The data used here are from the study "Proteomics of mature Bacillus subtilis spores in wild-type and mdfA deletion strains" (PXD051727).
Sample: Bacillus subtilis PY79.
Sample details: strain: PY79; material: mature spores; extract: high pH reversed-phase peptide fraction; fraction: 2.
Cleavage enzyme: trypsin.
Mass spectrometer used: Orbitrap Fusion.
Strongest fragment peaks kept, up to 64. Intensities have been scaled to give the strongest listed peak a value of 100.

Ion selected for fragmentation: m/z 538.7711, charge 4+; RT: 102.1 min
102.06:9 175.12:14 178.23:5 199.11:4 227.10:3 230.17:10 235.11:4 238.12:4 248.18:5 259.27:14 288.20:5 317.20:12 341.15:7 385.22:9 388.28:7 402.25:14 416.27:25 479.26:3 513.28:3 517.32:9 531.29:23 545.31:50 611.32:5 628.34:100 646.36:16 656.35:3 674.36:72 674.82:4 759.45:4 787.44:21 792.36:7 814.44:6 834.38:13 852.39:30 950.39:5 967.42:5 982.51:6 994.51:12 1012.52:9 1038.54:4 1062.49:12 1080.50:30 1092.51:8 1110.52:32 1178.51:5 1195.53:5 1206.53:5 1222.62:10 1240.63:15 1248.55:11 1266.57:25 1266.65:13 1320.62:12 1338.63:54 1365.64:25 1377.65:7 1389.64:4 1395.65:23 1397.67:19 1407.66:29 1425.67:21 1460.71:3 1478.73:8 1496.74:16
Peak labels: E immonium at 102.06, y1 at 175.12, int. PE-CO at 199.11, int. PE at 227.10, cleaved tag at 230.17, y2 at 288.20, b1 at 317.20, int. PEN at 341.15, y3-NH3 at 385.22, a2 at 388.28, y3 at 402.25, b2 at 416.27, y4-H2O at 513.28, a3 at 517.32, y4 at 531.29, b3 at 545.31, y5-NH3 at 611.32, y5 at 628.34, a4 at 646.36, b4-H2O at 656.35, b4 at 674.36, a5 at 759.45, b5 at 787.44, y7 at 814.44, y8-NH3 at 950.39, y8 at 967.42, y9-H2O at 1062.49, y9 at 1080.50, y10-NH3 at 1178.51, y10 at 1195.53, y11-H2O at 1248.55, y11 at 1266.57, b10-H2O at 1320.62, b10 at 1338.63, y12 at 1365.64, a11 at 1397.67, b11-H2O at 1407.66, b11 at 1425.67, y13-H2O at 1460.71, y13 at 1478.73
Interpretation: (tmt)-SVEELVADLDSVPENIR + a calcium ion in place of two protons (+37.947 Da) (site open) [strong]
Protein: Superoxide dismutase [Mn] (sodA, P54375)
Residues: 53-69
Species: Bacillus subtilis
Precursor neutral mass: 2151.055 Da